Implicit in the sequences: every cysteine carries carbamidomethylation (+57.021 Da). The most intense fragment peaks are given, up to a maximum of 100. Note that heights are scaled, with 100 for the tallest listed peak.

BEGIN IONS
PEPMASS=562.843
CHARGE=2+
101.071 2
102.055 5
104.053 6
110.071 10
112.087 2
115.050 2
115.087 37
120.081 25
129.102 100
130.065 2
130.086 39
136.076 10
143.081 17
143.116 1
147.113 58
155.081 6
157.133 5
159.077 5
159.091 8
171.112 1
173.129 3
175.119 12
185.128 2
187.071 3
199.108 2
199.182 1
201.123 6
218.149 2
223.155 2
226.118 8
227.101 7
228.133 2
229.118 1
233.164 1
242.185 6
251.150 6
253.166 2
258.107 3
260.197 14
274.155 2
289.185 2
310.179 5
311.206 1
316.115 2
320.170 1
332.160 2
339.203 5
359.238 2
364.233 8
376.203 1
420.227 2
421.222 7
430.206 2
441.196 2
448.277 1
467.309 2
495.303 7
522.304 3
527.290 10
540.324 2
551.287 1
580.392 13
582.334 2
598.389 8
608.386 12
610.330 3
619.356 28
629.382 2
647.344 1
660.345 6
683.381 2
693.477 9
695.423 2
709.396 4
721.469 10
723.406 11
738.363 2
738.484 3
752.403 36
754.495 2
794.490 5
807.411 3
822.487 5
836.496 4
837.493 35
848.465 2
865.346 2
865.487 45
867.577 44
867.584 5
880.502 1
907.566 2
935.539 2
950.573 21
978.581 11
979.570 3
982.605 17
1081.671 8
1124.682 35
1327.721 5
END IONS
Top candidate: (carb)-VDIRPQLLK
Assignment confidence: fairly confident
Could also be: none
Formula: C50H89N15O14
Theoretical neutral mass: 1123.6713 Da
Matched intensity: 62%
Cleavages seen: 7 of 8
Source protein: Heterochromatin protein 1-binding protein 3 (HP1BP3, Q5SSJ5)
Protein's organism: Homo sapiens
Precursor neutral mass: 1123.671 Da
Stretches of unproven order: P5-Q6
What each peak is:
| m/z | ion |
|---|---|
| 147.11 | y1 |
| 260.20 | y2 |
| 598.39 | y5 |
| 754.50 | y6 |
| 867.58 | y7 |
| 982.61 | y8 |
| 143.08 | b1 |
| 258.11 | b2 |
| 527.29 | b4 |
| 752.40 | b6 |
| 865.49 | b7 |
| 978.58 | b8 |
| 129.10 | y1-H2O |
| 130.09 | y1-NH3 |
| 242.19 | y2-H2O |
| 848.47 | b7-NH3 |
| 115.09 | a1 |
| 837.49 | a7 |
| 950.57 | a8 |
| 1124.68 | p |
| 339.20 | int(PQL) |
| 495.30 | int(IRPQ) |
| 101.07 | Imm-Q |
| 112.09 | Imm-R-NH3 |

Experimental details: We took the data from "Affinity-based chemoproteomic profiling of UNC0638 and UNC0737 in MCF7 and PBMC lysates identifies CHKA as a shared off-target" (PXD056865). In terms of species, the sample is from Homo sapiens. Experimental condition: strain: MCF7; material: whole cell lysate; extract: affinity pull-down on immobilised UNC0965 (biotinylated UNC0638). The peptides come from proteins digested with trypsin. Source instrument: Q Exactive. Peaks come from MaxQuant's processed lists, in which most multiply charged fragments are given as 1+.